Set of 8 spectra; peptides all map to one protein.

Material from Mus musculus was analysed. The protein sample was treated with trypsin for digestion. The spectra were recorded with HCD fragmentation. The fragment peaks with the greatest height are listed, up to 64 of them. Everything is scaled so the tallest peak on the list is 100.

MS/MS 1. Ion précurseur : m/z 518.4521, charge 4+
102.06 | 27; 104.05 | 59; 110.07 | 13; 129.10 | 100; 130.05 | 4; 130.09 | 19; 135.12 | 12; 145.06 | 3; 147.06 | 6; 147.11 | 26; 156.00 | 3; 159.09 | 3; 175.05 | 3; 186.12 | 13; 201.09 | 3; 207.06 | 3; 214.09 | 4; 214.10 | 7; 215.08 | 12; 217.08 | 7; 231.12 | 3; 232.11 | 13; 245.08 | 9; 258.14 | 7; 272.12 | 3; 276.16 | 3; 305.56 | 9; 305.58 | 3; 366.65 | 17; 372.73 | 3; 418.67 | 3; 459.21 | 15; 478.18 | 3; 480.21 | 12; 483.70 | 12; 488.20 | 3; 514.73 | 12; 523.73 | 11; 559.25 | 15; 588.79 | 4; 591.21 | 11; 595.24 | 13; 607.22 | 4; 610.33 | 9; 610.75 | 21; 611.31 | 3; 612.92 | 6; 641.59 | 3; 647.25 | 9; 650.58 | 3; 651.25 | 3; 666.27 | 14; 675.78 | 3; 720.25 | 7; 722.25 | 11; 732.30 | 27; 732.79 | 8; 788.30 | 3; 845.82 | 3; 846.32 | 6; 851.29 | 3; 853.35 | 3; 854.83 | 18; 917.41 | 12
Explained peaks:
y1+ +K 147.11
y2+ +E 276.16
y4+ +CT 480.21
y5+ +D 595.24
y6+ +H 732.30
y6++ 366.65
y8+ +GK 917.41
y8++ 459.21
y9++ +E 523.73
y10++ +A 559.25
y11++ +C 610.75
y13++ +DE 732.79
y15++ +DE 854.83
y16+++ +K 612.92
y17+++ +C 647.25
b4+ 478.18
b5+ +E 607.22
b6+ +D 722.25
b7+ +E 851.29
y1-H2O+ 129.10
y1-NH3+ 130.09
y2-H2O+ 258.14
y9-H2O++ 514.73
y12-H2O++ 666.27
y14-H2O++ 788.30
y15-H2O++ 845.82
y15-NH3++ 846.32
a2+ 207.06
int. CA-CO 147.06
int. CA 175.05
int. GK 186.12
int. AE 201.09
int. DE-CO 217.08
int. CK 232.11
int. DE 245.08
int. KDED 488.20
E immonium 102.06
M immonium 104.05
H immonium 110.07
Candidates: {"MCKDEDECAEGKHDCTEK": "99%"}

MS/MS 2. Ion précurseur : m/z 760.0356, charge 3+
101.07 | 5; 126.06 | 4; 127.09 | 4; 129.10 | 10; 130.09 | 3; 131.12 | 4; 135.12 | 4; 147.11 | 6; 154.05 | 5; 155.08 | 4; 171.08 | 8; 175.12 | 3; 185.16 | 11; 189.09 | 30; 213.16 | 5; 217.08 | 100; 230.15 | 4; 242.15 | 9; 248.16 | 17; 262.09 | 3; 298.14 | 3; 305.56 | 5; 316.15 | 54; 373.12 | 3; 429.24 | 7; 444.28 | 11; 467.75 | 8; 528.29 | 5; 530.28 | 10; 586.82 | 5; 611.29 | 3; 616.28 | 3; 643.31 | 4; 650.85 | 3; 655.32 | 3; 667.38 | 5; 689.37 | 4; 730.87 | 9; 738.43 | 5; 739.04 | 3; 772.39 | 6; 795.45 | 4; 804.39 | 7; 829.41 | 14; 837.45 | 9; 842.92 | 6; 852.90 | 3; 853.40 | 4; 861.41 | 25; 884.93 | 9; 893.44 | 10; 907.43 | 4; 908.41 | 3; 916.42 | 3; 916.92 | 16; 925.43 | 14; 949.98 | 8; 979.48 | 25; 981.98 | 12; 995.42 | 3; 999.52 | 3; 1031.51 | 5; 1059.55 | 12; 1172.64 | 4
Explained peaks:
y1+ +K 147.11
y2+ +T 248.16
y4+ +PV 444.28
y10+ 1059.55
y10++ 530.28
y11+ +I 1172.64
y11++ 586.82
y12++ +Q 650.85
y13++ +C(+57.02) 730.87
y14++ +M(+15.99) 804.39
y15++ +N 861.41
y16++ +Q 925.43
y17++ +L 981.98
y18++ +V 1031.51
b2+ +SE 217.08
b3+ +V 316.15
b4+ +L 429.24
y1-H2O+ 129.10
y1-NH3+ 130.09
y2-H2O+ 230.15
y14-CH4SO++ 772.39
y15-CH4SO++ 829.41
y15-NH3++ 852.90
y16-CH4SO++ 893.44
y16-NH3++ 916.92
y17-CH4SO++ 949.98
y18-CH4SO++ 999.52
b3-H2O+ 298.14
a2+ 189.09
int. VL-CO 185.16
int. VL 213.16
int. LQ 242.15
int. NM(+15.99) 262.09
Q immonium 101.07
y15-NH3++ iso1 853.40
Candidates: {"SEVLQNM(+15.99)C(+57.02)QIGSSNRNPVTK": "99%"}

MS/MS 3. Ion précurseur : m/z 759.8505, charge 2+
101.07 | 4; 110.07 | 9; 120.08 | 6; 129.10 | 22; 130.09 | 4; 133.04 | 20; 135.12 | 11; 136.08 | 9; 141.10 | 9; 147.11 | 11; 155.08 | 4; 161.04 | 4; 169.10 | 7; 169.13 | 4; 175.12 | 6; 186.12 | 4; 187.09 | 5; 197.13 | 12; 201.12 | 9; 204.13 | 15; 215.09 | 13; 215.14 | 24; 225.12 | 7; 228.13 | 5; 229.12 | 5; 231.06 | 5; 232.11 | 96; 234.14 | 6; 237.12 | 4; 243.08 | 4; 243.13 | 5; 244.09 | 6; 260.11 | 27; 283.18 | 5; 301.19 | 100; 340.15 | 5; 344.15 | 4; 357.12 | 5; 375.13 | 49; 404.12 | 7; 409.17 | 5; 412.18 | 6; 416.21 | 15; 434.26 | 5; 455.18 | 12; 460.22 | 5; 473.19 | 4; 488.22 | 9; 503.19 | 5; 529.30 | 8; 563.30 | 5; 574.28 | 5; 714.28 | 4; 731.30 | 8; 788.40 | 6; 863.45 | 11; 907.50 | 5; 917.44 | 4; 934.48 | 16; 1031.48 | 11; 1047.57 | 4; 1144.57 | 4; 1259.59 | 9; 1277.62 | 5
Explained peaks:
y1+ +K 147.11
y2+ +G 204.13
y3+ +P 301.19
y4+ +D 416.21
y5+ +L 529.30
y7+ +C(+57.02)V 788.40
y8+ +E 917.44
y9+ +N 1031.48
y10+ +I 1144.57
y11+ +D 1259.59
b2+ +C(+57.02)V 260.11
b3+ +D 375.13
b4+ +I 488.22
b6+ +NE 731.30
y1-H2O+ 129.10
y1-NH3+ 130.09
y2-H2O+ 186.12
y3-H2O+ 283.18
b3-H2O+ 357.12
b6-NH3+ 714.28
a1+ 133.04
a2+ 232.11
a4+ 460.22
int. PG 155.08
int. DI-CO 201.12
int. IN 228.13
int. DI 229.12
int. NE 244.09
int. NEC(+57.02) 404.12
int. NEC(+57.02)V 503.19
Candidates: {"C(+57.02)VDINEC(+57.02)VLDPGK": "99%"}

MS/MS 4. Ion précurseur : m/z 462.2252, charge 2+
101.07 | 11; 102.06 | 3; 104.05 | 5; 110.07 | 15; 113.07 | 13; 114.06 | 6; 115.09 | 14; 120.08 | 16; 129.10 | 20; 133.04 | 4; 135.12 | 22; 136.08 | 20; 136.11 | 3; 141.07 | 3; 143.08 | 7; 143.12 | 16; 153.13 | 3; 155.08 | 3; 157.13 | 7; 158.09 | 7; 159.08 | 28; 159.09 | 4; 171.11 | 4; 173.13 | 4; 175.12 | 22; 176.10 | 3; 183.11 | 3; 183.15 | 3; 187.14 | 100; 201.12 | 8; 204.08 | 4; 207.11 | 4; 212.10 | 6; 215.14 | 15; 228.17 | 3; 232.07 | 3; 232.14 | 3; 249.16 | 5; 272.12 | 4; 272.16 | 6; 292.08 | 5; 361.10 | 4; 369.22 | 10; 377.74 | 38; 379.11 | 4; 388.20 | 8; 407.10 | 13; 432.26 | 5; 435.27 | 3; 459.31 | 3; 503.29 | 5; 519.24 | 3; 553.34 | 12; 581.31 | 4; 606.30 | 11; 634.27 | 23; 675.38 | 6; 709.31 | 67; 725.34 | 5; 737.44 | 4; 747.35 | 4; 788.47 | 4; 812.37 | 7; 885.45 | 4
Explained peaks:
y1+ +R 175.12
y2+ +G 232.14
y4+ +TV 432.26
y5+ +A 503.29
y6+ +C 606.30
y7+ +C 709.31
b2+ +TL 215.14
y1-NH3+ 158.09
a2+ 187.14
int. ATV 272.16
int. CCAT 379.11
Candidates: {"TLCCATVGR": "99%"}

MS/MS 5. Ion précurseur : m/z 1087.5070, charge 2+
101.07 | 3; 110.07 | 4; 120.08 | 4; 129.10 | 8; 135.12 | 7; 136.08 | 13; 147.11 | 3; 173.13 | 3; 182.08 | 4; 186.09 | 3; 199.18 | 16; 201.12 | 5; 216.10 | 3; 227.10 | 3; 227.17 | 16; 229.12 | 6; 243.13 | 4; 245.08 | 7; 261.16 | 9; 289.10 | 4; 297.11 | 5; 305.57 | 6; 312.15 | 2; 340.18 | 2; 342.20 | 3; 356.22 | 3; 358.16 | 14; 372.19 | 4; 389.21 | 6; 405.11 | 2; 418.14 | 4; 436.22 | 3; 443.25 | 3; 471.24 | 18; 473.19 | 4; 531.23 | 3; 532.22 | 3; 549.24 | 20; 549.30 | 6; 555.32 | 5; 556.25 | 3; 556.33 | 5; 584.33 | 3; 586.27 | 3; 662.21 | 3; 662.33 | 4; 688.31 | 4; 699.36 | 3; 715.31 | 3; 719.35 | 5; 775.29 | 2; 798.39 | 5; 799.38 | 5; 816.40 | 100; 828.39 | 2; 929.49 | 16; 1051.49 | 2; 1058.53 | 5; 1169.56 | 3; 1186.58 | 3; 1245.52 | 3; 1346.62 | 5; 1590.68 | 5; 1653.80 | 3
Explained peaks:
y1+ +K 147.11
y3+ +GG 261.16
y4+ +Q 389.21
y5+ +C(+57.02) 549.24
y6+ +L 662.33
y7+ +G 719.35
y8+ +P 816.40
y9+ +L 929.49
y10+ +E 1058.53
y11+ +Q 1186.58
y12+ +C(+57.02) 1346.62
y14+ +DE 1590.68
b2+ +IL 227.17
b3+ +E 356.22
b4+ +D 471.24
b5+ +I 584.33
b6+ +D 699.36
b7+ +E 828.39
b10+ +C(+57.02)QE 1245.52
y1-H2O+ 129.10
y4-NH3+ 372.19
y5-NH3+ 532.22
y8-NH3+ 799.38
y11-NH3+ 1169.56
a2+ 199.18
a4+ 443.25
a5+ 556.33
int. QG 186.09
int. DI-CO 201.12
int. DI 229.12
int. LE 243.13
int. ED 245.08
int. C(+57.02)Q 289.10
int. ELP 340.18
int. LED 358.16
int. DEC(+57.02) 405.11
int. EC(+57.02)Q 418.14
int. EDID 473.19
int. PGLC(+57.02)Q 556.25
Q immonium 101.07
Candidates: {"ILEDIDEC(+57.02)QELPGLC(+57.02)QGGK": "99%"}

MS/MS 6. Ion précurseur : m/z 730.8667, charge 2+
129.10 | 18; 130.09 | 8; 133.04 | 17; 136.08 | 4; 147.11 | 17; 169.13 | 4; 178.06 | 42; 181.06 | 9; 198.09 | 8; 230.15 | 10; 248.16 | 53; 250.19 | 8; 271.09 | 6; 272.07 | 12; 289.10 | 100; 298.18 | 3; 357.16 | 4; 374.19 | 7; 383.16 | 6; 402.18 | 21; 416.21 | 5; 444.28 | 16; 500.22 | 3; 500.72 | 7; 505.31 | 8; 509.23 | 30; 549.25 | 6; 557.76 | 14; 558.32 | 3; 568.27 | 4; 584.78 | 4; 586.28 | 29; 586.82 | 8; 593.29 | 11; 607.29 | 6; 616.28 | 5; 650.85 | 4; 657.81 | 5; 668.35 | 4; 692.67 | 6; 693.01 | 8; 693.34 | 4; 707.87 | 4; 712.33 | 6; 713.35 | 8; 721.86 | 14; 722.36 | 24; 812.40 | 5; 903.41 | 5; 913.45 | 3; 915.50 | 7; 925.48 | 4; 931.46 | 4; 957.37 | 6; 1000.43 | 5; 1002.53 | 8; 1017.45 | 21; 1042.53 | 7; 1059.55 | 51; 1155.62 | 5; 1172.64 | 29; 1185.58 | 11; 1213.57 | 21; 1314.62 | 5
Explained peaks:
y1+ +K 147.11
y2+ +T 248.16
y4+ +PV 444.28
y5+ +N 558.32
y8+ +SNR 915.50
y9+ +S 1002.53
y10+ +G 1059.55
y11+ +I 1172.64
y11++ 586.82
y12++ +Q 650.85
b2+ +C(+57.02)Q 289.10
b3+ +I 402.18
b8+ 903.41
b9+ +N 1017.45
b9++ 509.23
b10++ +P 557.76
b11+ +V 1213.57
b11++ 607.29
b12+ +T 1314.62
b12++ 657.81
y1-H2O+ 129.10
y1-NH3+ 130.09
y2-H2O+ 230.15
y10-NH3+ 1042.53
y11-NH3+ 1155.62
b2-H2O+ 271.09
b2-NH3+ 272.07
b9-NH3+ 1000.43
b9-H2O++ 500.22
b9-NH3++ 500.72
b10-NH3++ 549.25
a1+ 133.04
a3+ 374.19
a11+ 1185.58
prec-H2O++ 721.86
prec-NH3++ 722.36
int. PVT 298.18
Candidates: {"C(+57.02)QIGSSNRNPVTK": "98%"}

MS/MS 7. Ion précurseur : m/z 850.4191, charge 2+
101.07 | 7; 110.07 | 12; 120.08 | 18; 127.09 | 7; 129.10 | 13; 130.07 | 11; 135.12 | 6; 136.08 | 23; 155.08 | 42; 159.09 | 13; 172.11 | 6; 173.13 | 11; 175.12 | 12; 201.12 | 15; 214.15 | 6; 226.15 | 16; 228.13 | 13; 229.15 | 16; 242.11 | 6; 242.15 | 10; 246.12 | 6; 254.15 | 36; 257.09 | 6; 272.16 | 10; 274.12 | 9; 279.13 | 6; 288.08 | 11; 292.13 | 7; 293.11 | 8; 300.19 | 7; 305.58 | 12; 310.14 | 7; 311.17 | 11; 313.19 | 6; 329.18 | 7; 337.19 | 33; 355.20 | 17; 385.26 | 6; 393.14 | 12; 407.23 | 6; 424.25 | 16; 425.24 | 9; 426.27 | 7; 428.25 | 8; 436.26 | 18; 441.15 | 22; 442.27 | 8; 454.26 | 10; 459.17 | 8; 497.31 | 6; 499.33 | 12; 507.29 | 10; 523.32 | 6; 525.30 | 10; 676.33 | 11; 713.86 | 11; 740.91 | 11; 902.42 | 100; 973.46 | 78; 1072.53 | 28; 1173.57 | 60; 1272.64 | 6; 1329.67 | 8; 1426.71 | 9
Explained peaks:
y1+ +R 175.12
y3+ +PI 385.26
y5+ +MC(+57.02) 676.33
y7+ +PE 902.42
y8+ +A 973.46
y9+ +V 1072.53
y10+ +T 1173.57
y11+ +V 1272.64
y12+ +G 1329.67
y13+ +P 1426.71
y13++ 713.86
b2+ +WS 274.12
a2+ 246.12
int. SPG 242.11
int. PGV 254.15
int. TVA 272.16
int. VTV 300.19
int. PGVT 355.20
int. PGVTV 454.26
int. PGVTVA 525.30
W immonium 159.09
Candidates: {"WSPGVTVAPEMC(+57.02)PIR": "99%"}

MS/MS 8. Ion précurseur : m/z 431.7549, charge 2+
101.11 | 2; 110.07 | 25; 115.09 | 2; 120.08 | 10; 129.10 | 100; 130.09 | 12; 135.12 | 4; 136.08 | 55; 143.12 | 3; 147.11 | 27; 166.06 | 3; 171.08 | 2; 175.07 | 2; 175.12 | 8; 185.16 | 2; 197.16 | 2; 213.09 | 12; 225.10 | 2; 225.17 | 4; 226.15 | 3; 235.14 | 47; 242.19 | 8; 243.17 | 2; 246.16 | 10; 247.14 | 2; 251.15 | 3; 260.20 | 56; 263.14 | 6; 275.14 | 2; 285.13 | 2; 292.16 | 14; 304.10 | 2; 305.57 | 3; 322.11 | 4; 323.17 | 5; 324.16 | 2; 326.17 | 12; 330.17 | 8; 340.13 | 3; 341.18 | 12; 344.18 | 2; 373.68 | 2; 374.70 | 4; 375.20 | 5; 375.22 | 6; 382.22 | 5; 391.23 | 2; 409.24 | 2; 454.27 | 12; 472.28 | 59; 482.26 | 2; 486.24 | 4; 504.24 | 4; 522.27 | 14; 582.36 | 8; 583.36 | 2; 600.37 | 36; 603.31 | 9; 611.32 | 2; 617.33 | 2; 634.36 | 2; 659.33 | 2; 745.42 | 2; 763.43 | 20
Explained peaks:
y1+ +K 147.11
y2+ +L 260.20
y3+ +D 375.22
y4+ +P 472.28
y5+ +K 600.37
y6+ +Y 763.43
y6++ 382.22
b2+ +VY 263.14
b3+ +K 391.23
b5+ +PD 603.31
y1-H2O+ 129.10
y1-NH3+ 130.09
y2-H2O+ 242.19
y2-NH3+ 243.17
y4-H2O+ 454.27
y5-H2O+ 582.36
y6-H2O+ 745.42
a2+ 235.14
int. PD 213.09
int. KP 226.15
int. YK 292.16
int. PDL 326.17
int. KPD 341.18
int. YKPD 504.24
K immonium 101.11
Y immonium 136.08
Candidates: {"VYKPDLK": "99%"}

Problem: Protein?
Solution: Fibrillin-1 (Fbn1, Q61554).